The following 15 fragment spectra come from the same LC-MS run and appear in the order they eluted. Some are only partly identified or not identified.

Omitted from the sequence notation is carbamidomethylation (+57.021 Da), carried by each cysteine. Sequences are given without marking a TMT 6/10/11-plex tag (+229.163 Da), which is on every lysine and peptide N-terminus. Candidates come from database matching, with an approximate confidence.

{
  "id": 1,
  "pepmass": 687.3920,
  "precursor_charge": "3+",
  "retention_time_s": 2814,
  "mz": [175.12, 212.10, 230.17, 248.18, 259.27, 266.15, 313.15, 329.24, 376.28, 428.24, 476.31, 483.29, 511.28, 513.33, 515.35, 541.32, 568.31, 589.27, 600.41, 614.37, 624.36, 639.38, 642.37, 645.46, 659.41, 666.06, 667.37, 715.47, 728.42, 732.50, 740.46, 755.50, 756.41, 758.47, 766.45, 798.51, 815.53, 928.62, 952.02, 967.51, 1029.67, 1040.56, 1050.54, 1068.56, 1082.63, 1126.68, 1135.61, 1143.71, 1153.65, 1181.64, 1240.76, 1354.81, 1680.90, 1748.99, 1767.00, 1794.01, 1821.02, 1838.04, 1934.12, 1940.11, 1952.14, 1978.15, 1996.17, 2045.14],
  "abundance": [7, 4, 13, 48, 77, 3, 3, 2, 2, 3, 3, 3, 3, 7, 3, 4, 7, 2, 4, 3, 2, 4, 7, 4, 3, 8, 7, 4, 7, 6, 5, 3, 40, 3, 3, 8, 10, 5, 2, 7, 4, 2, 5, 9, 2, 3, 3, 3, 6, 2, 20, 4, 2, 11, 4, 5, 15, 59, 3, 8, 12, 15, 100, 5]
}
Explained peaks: y1 +R 175.12; y3 +IK 645.46; y4 +S 732.50; b2 +Q(-nh3)S 428.24; b3 +I 541.32; b4 +T 642.37; b5 +N 756.41; b7 +PN 967.51; b8 +T 1068.56; b9 +I 1181.64; y2-NH3 515.35; y4-NH3 715.47; y5-CH4SO 815.53; y6-CH4SO 928.62; y7-CH4SO 1029.67; y8-CH4SO 1143.71; y9-CH4SO 1240.76; y10-CH4SO 1354.81; b4-H2O 624.36; b8-H2O 1050.54; a3 513.33; a4 614.37; a5 728.42; a8 1040.56; a9 1153.65; p-CH4SO+++ 666.06; tag ion 230.17
Rank 1: Q(-nh3)SITNPNTIM(ox)SIKR
Reliability: likely, 70%
Could also be: something unlisted (unlikely, 30%)

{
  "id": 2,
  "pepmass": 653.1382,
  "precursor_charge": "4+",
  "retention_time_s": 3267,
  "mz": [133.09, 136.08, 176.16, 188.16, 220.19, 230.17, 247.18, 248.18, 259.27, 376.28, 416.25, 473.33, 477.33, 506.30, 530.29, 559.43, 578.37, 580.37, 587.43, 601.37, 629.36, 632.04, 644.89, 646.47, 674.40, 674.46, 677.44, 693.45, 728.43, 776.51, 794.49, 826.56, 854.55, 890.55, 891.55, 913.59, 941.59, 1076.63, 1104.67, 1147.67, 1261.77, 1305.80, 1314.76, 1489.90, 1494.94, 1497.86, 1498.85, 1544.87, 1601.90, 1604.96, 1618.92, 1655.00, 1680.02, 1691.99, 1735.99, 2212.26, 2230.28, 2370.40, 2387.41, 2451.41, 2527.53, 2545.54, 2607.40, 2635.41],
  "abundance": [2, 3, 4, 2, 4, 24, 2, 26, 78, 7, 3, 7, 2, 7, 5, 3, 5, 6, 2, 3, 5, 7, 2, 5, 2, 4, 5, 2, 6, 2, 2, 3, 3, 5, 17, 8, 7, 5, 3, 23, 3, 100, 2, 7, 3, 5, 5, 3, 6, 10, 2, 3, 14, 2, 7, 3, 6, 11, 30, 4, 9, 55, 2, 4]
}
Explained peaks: y1 +K 376.28; y3 +GF 580.37; y4 +L 693.45; y6 +PT 891.55; y10 1604.96; y11 +S 1691.99; b1 +K 587.43; b2 +S 674.46; y9-H2O 1489.90; b4-CH4SO 854.55; b5-CH4SO 941.59; b9-CH4SO 1655.00; a1 559.43; a2 646.47; tag ion 230.17
Rank 1: KSPM(ox)SPW(ox)GKPTLGFK
Reliability: unlikely, 35%
Could also be: something unlisted (likely, 65%)

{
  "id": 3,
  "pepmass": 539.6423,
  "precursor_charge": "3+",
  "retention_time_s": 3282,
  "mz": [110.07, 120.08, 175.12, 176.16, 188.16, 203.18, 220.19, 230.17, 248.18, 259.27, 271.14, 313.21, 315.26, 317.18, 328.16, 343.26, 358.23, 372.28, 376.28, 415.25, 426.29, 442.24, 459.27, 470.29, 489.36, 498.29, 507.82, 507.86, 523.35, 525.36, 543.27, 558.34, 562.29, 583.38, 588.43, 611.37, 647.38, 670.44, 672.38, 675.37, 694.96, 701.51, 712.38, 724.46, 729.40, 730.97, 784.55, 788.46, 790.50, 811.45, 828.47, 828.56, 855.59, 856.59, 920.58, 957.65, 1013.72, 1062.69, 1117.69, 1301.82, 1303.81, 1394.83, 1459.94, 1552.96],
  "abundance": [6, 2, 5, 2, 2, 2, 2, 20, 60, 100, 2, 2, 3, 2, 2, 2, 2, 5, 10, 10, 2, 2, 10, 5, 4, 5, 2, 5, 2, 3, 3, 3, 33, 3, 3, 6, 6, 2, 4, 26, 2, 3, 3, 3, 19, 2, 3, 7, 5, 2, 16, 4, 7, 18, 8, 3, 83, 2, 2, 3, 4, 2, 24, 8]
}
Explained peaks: y1 +R 175.12; y4 +GIN 459.27; y5 +V 558.34; y6 +N 672.38; y7 +G 729.40; y8 +V 828.47; b1 +Q 358.23; b2 +G 415.25; b3 +M(ox) 562.29; b4 +L 675.37; b5 +L 788.46; y4-NH3 442.24; y7-NH3 712.38; y8-NH3 811.45; b3-CH4SO 498.29; b4-CH4SO 611.37; b5-CH4SO 724.46; a4 647.38; int VGN 271.14; int GNVG 328.16; tag ion 230.17
Rank 1: QGM(ox)LLVGNVGINR as its M+1 isotope
Reliability: confident, 99%
Could also be: none found
Bond coverage: 10 of 12 | From protein: Cell wall hydrolase CwlJ (cwlJ, P42249)

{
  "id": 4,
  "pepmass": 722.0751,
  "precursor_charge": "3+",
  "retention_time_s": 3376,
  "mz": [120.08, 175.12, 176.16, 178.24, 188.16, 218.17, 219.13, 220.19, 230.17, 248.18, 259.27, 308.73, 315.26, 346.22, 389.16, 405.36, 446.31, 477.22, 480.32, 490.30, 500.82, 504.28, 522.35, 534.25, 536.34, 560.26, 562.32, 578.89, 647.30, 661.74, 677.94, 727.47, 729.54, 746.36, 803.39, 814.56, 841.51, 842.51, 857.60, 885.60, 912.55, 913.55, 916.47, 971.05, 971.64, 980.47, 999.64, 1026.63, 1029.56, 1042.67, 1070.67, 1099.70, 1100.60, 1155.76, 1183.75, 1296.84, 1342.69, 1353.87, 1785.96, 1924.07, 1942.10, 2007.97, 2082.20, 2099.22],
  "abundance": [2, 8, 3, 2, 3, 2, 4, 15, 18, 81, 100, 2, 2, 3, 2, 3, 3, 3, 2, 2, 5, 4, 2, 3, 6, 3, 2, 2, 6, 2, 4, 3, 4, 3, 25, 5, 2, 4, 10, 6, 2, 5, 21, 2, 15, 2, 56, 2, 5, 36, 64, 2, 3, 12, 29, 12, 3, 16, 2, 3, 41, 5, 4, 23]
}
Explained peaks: y1 +R 175.12; y4 +ACA 477.22; y9 980.47; b4 814.56; b5 +A 885.60; b6 +N 999.64; b7 +A 1070.67; b8 +I 1183.75; b9 +L 1296.84; b10 +G 1353.87; y3-NH3 389.16; y5-CH4SO 560.26; y6-CH4SO 647.30; y7-CH4SO 746.36; y8-CH4SO 803.39; y9-CH4SO 916.47; y10-CH4SO 1029.56; y11-CH4SO 1100.60; y14-CH4SO 1342.69; a3 729.54; a5 857.60; a6 971.64; a7 1042.67; a8 1155.76; tag ion 230.17
Rank 1: GKLGANAILGVSM(ox)ACAR as its M+1 isotope
Reliability: confident, 99%
Could also be: none found
Bond coverage: 9 of 16 | From protein: Enolase (eno, P37869)

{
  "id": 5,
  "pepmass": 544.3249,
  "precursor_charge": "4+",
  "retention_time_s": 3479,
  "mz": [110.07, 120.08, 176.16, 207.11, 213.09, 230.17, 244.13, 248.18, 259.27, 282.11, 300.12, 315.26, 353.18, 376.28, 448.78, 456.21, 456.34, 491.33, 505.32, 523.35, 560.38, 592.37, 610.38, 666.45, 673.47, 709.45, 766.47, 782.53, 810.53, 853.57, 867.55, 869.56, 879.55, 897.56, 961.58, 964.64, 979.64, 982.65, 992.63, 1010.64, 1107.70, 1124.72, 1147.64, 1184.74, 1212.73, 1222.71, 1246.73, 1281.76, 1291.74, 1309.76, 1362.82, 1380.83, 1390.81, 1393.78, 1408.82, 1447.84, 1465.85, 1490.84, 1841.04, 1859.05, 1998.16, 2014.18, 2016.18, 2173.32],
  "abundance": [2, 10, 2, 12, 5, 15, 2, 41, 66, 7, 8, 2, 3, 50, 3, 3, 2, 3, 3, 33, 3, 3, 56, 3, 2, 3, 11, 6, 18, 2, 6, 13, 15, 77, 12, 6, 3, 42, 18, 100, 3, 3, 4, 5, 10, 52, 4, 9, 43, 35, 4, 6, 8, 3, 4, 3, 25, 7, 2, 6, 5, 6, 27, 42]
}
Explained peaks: y6 961.58; y8 +GE 1147.64; y10 +FV 1393.78; y11 +P 1490.84; b2 +II 456.34; b9 1212.73; b4-NH3 666.45; b7-NH3++ 505.32; a1 315.26; a9 1184.74; p 2173.32; immonium F 120.08; tag ion 230.17
Rank 1: IIARPFVGEPGQFKR as its M+1 isotope
Reliability: possible, 50%
Could also be: something unlisted (possible, 50%)

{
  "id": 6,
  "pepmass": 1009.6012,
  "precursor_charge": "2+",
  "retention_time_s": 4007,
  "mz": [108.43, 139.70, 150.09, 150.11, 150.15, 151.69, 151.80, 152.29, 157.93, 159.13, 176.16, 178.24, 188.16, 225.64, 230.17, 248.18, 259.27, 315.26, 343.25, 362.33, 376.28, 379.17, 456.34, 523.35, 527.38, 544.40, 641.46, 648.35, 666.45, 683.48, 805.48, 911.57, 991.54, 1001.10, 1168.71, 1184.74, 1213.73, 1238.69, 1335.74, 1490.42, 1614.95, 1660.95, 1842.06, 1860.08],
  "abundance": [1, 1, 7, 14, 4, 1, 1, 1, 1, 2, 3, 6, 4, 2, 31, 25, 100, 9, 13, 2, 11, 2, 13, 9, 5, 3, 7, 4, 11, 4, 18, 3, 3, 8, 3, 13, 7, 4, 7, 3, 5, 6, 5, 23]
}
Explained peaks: y1 +K 376.28; y2 +F 523.35; y5 +PGQ 805.48; y7 +GE 991.54; b1 +I 343.25; b2 +I 456.34; b3 +A 527.38; b4 +R 683.48; b4-NH3 666.45; a1 315.26; tag ion 230.17
Rank 1: IIARPFVGEPGQFK as its M+1 isotope
Reliability: confident, 99%
Could also be: none found
Bond coverage: 8 of 13 | From protein: Phosphopentomutase (drm, P46353)

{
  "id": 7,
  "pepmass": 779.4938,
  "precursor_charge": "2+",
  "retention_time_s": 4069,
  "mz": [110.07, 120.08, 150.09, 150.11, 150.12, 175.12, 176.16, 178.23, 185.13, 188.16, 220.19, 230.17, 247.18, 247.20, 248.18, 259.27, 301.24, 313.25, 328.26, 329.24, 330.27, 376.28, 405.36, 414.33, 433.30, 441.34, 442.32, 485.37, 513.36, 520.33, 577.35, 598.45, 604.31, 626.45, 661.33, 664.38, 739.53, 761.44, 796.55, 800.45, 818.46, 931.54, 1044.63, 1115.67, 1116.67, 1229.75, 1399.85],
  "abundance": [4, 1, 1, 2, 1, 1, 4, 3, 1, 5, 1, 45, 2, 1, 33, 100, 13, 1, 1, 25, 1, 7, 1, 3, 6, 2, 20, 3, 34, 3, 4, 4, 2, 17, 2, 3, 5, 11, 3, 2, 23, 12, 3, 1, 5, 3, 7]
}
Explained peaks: y1 +K 376.28; y2 +G 433.30; y3 +S 520.33; y4 +G 577.35; y5 +S 664.38; y6 +P 761.44; y7 +G 818.46; y8 +L 931.54; y9 +I 1044.63; y10 +A 1115.67; b1 +V 329.24; b2 +I 442.32; b3 +A 513.36; b4 +I 626.45; b5 +L 739.53; b6 +G 796.55; y7-H2O 800.45; a1 301.24; a2 414.33; a3 485.37; a4 598.45; int IA 185.13; tag ion 230.17; y10 M+1 1116.67
Rank 1: VIAILGPSGSGK as its M+1 isotope
Reliability: confident, 99%
Could also be: none found
Bond coverage: 11 of 11 | From protein: L-cystine import ATP-binding protein TcyC (tcyC, P39456)

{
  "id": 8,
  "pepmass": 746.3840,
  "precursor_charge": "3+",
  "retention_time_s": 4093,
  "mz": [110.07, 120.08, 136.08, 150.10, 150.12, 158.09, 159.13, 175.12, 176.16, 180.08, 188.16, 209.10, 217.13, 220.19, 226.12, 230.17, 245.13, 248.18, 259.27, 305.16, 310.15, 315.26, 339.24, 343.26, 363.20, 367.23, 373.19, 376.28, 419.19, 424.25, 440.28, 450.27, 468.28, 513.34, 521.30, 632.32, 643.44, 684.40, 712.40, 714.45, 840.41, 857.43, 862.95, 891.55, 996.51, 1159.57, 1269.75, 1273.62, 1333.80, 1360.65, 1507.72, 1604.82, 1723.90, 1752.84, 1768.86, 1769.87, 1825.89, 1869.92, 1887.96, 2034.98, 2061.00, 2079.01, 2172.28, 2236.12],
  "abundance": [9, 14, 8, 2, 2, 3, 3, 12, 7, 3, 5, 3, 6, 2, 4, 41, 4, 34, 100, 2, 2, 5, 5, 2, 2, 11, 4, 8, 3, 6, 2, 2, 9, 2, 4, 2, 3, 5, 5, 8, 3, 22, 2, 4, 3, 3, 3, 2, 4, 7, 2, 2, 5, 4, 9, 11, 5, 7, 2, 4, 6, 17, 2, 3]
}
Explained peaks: y1 +R 175.12; y4 +FYF 632.32; y6 +PQ 857.43; y13 1768.86; y14 +T 1869.92; b1 +H 367.23; b2 +T 468.28; b4 +PF 712.40; b11 1604.82; y1-NH3 158.09; y2-NH3 305.16; y6-NH3 840.41; y7-NH3 996.51; y8-NH3 1159.57; y9-NH3 1273.62; y10-NH3 1360.65; y11-NH3 1507.72; b2-H2O 450.27; a1 339.24; a2 440.28; a4 684.40; int PQF 373.19; immonium H 110.07; immonium F 120.08; immonium Y 136.08; tag ion 230.17; y13 M+1 1769.87
Rank 1: HTPFFSNYRPQFYFR as its M+1 isotope
Reliability: probable, 90%
Could also be: none found
Bond coverage: 6 of 14 | From protein: Elongation factor Tu (tuf, P33166)

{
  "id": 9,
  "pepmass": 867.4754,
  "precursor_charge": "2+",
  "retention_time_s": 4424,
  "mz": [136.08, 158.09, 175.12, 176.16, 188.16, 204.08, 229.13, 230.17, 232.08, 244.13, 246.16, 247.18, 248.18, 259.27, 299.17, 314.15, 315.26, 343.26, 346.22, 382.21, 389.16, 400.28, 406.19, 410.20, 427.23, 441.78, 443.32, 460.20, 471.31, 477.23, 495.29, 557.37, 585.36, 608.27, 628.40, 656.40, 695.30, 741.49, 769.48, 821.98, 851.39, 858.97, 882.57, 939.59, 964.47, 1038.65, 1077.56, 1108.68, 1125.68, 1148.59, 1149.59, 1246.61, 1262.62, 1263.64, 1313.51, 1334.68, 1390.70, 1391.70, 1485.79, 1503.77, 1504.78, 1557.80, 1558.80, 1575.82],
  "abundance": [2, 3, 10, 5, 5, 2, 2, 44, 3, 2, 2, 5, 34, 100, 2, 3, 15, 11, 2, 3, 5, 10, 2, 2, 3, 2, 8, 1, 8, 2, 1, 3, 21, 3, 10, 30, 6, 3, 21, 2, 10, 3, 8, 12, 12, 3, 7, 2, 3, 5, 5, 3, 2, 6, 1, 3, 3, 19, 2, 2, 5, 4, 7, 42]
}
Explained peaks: y1 +R 175.12; y2 +A 246.16; y3 +C 406.19; y4 +A 477.23; y5 +M 608.27; y6 +S 695.30; y8 +GV 851.39; y9 +L 964.47; y10 +I 1077.56; y11 +A 1148.59; y14 +GAN 1390.70; b1 +L 343.26; b2 +G 400.28; b3 +A 471.31; b4 +N 585.36; b5 +A 656.40; b6 +I 769.48; b7 +L 882.57; b8 +G 939.59; b9 +V 1038.65; b10 +S 1125.68; y1-NH3 158.09; y2-NH3 229.13; y3-NH3 389.16; y4-NH3 460.20; a1 315.26; a3 443.32; a4 557.37; a5 628.40; a6 741.49; int AC-CO 204.08; int AC 232.08; int GVS 244.13; int NAI 299.17; int GANA 314.15; tag ion 230.17; y11 M+1 1149.59; y14 M+1 1391.70
Rank 1: LGANAILGVSMACAR as its M+1 isotope
Reliability: confident, 99%
Could also be: none found
Bond coverage: 14 of 14 | From protein: Enolase (eno, P37869)

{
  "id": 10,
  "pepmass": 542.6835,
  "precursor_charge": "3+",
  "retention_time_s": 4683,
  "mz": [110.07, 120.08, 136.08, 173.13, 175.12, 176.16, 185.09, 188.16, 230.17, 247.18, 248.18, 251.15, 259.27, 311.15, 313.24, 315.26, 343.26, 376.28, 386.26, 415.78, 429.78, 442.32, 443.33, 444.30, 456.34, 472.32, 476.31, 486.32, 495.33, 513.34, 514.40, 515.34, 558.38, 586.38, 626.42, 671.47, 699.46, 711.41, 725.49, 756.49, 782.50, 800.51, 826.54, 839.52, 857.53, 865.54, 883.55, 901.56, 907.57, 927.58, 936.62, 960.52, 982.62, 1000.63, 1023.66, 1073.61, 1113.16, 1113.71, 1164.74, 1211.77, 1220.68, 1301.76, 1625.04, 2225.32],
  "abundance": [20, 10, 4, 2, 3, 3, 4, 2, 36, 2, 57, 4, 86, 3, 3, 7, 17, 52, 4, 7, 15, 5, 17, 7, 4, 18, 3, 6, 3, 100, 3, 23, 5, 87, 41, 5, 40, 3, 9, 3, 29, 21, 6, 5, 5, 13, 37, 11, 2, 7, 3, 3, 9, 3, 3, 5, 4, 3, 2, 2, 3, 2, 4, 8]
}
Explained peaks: y1 +K 376.28; y2 +H 513.34; y3 +L 626.42; y4 +V 725.49; y5 +T 826.54; y6 +T 927.58; b1 +L 343.26; b2 +T 444.30; b3 +A 515.34; b4 +A 586.38; b5 +I 699.46; b6 +T 800.51; b7 +T 901.56; b8 +V 1000.63; b9 +L 1113.71; y2-H2O 495.33; y9-H2O 1164.74; b6-H2O 782.50; b7-H2O 883.55; b8-H2O 982.62; a1 315.26; a4 558.38; a5 671.47; int LH 251.15; immonium H 110.07; tag ion 230.17
Rank 1: LTAAITTVLHK
Reliability: confident, 99%
Could also be: none found
Bond coverage: 10 of 10 | From protein: Elongation factor Tu (tuf, P33166) | Termini: one end was not made by the enzyme

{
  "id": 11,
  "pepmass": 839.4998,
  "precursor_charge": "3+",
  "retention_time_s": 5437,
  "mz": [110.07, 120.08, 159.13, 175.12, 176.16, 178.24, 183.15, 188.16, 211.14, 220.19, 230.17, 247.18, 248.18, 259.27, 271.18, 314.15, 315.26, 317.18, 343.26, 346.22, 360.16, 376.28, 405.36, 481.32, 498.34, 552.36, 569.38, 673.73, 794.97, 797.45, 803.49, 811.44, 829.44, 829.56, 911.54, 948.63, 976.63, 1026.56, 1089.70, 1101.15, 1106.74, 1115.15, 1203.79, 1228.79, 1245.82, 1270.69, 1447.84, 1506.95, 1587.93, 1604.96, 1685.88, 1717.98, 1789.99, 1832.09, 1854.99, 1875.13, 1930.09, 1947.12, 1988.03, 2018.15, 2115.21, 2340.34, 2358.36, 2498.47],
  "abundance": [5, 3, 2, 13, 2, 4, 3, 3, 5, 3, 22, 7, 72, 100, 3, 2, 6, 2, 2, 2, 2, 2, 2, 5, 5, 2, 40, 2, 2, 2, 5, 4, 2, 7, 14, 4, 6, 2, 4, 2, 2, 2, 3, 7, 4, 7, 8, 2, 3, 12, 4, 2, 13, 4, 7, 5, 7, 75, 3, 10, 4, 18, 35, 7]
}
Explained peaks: y1 +R 175.12; y4 +PLI 498.34; y5 +A 569.38; y8 +LND 911.54; y9 +D 1026.56; y11 +PF 1270.69; b1 +I 343.26; b3 +KE 829.56; b4 +F 976.63; b5 +I 1089.70; b6 +R 1245.82; b9 +PFD 1604.96; b11 +LN 1832.09; b12 +D 1947.12; b13 +A 2018.15; b14 +P 2115.21; y2-NH3 271.18; y4-NH3 481.32; y5-NH3 552.36; b6-NH3 1228.79; b9-NH3 1587.93; b12-NH3 1930.09; a1 315.26; a4 948.63; int PFD 360.16; immonium F 120.08; tag ion 230.17
Rank 1: IKEFIRPFDLNDAPLIR as its M+1 isotope
Reliability: confident, 99%
Could also be: none found
Bond coverage: 12 of 16 | From protein: Surfactin synthase subunit 2 (srfAB, Q04747)

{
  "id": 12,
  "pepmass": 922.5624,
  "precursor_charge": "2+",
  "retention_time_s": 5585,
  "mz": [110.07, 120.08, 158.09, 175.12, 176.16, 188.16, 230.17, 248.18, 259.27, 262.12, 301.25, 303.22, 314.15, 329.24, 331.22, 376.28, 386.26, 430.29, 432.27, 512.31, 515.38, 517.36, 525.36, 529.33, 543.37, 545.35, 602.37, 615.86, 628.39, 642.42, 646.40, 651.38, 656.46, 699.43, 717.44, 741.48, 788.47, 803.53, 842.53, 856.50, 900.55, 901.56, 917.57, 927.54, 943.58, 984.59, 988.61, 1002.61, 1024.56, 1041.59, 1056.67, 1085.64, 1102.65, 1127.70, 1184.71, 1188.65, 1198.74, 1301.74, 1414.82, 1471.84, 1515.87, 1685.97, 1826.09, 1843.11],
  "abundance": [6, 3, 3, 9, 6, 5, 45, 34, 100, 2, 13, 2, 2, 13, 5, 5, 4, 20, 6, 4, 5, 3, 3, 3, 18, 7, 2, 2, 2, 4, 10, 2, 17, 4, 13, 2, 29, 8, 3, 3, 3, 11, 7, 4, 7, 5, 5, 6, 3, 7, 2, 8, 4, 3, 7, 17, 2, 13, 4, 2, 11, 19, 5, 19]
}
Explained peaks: y1 +K 376.28; y2 +H(ox) 529.33; y3 +L 642.42; y4 +V 741.48; y5 +T 842.53; y6 +T 943.58; y7 +I 1056.67; y8 +A 1127.70; y9 +A 1198.74; b1 +T 331.22; b2 +T 432.27; b3 +L 545.35; b4 +T 646.40; b5 +A 717.44; b6 +A 788.47; b7 +I 901.56; b8 +T 1002.61; y2-NH3 512.31; b4-H2O 628.39; b5-H2O 699.43; b8-H2O 984.59; b9-H2O 1085.64; b10-H2O 1184.71; a1 303.22; a3 517.36; immonium H 110.07; tag ion 230.17
Rank 1: TTLTAAITTVLH(ox)K
Reliability: probable, 90%
Could also be: none found
Bond coverage: 12 of 12 | From protein: Elongation factor Tu (tuf, P33166)

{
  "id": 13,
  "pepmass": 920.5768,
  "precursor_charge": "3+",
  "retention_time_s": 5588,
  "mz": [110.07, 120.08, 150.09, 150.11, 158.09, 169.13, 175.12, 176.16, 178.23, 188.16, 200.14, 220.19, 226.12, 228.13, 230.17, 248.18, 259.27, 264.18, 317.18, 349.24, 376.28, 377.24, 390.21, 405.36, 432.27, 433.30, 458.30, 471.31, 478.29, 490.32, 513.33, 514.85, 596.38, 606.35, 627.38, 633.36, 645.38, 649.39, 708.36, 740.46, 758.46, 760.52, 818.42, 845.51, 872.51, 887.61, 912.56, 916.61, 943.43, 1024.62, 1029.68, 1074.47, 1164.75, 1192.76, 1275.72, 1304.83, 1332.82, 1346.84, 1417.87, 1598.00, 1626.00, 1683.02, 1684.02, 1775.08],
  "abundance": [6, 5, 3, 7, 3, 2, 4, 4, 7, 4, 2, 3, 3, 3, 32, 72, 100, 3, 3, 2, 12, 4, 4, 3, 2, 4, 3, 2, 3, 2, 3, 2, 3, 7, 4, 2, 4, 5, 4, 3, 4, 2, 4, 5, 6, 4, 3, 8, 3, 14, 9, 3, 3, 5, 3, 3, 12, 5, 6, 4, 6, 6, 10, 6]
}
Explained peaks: y1 +K 376.28; y2 +G 433.30; y7 845.51; b4++ 458.30; b5++ +I 514.85; b6++ +Y 596.38; b10++ 758.46; tag ion 230.17
Rank 1: SKQIIYPGAVIGIIGGGQLGK as its M+3 isotope
Reliability: likely, 80%
Could also be: something unlisted (unlikely, 20%)

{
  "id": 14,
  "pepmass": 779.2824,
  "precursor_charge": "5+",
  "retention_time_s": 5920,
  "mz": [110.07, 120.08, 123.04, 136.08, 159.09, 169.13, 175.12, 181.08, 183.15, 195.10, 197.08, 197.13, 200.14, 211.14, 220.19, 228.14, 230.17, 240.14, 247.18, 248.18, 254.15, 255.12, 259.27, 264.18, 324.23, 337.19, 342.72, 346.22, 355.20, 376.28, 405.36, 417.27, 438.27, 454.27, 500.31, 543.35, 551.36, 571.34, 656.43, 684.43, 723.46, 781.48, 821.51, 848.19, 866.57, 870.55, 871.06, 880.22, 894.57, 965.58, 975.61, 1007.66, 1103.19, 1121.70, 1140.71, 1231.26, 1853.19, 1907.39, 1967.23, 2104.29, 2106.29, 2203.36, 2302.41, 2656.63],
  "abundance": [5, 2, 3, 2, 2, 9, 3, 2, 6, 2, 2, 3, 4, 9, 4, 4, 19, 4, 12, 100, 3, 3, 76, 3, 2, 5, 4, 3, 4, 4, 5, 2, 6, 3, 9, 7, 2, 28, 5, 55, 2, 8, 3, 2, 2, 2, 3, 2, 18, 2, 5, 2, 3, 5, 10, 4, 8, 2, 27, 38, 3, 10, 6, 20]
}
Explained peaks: y1 +R 175.12; y9 1140.71; y12++ +ELK 870.55; y13 +I 1853.19; y14 +N 1967.23; y15 +H 2104.29; y16 +V 2203.36; y17 +V 2302.41; y21 2656.63; b3 +VGN 500.31; b4 +A 571.34; b5 +L 684.43; b6 +P 781.48; b7 +L 894.57; b8 +I 1007.66; b9 +N 1121.70; y14-NH3++ 975.61; a4 543.35; a5 656.43; a7 866.57; int PV-CO 169.13; int LP-CO 183.15; int PV 197.13; int IN-CO 200.14; int LP 211.14; int IN 228.14; int PVG 254.15; int LPL 324.23; int PVGT 355.20; int PLIN 438.27; int PVGTV 454.27; int PLINI 551.36; immonium H 110.07; tag ion 230.17
Rank 1: VGNALPLINIPVGTVVHNIELKPGKGGQLVR as its M+2 isotope
Reliability: confident, 99%
Could also be: none found
Bond coverage: 16 of 30 | From protein: Large ribosomal subunit protein uL2 (rplB, P42919)

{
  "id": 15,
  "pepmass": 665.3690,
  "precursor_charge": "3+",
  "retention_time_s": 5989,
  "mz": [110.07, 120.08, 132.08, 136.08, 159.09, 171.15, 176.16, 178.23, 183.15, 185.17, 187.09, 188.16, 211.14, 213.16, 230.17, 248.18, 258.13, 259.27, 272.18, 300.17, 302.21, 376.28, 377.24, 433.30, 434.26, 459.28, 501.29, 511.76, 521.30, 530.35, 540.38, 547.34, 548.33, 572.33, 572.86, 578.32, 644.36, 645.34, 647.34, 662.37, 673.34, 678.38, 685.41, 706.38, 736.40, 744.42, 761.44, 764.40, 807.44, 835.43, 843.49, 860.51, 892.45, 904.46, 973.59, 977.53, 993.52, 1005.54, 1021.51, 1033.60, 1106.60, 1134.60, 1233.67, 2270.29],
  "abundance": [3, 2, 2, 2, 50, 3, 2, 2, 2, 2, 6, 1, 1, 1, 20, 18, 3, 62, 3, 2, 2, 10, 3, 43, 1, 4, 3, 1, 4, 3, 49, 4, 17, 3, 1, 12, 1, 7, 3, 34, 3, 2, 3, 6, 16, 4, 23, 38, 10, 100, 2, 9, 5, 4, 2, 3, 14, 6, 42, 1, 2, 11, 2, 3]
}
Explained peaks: y1 +K 376.28; y2 +G 433.30; y3 +N(deam) 548.33; y4 +N 662.37; y5 +V 761.44; y6 +V 860.51; y7 +L 973.59; b1 +F 377.24; b2 +G 434.26; b3 +S 521.30; b4 +G 578.32; b5 +W 764.40; b6 +A 835.43; b7 +W 1021.51; b8 +L 1134.60; b9 +V 1233.67; y4-H2O 644.36; y4-NH3 645.34; y5-NH3 744.42; y6-NH3 843.49; a5 736.40; a6 807.44; a7 993.52; a8 1106.60; int LV-CO 185.17; int LV 213.16; int WA 258.13; int WL-CO 272.18; int WL 300.17; immonium F 120.08; immonium W 159.09; tag ion 230.17
Rank 1: FGSGWAWLVVNN(deam)GK
Reliability: confident, 98%
Could also be: none found
Bond coverage: 13 of 13 | From protein: Superoxide dismutase [Mn] (sodA, P54375)

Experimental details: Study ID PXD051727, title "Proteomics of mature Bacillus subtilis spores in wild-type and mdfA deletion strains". Organism of origin: Bacillus subtilis PY79. Conditions of this sample: strain: PY79; material: mature spores; extract: high pH reversed-phase peptide fraction; fraction: 8. The protease used was trypsin. Which instrument? Orbitrap Fusion.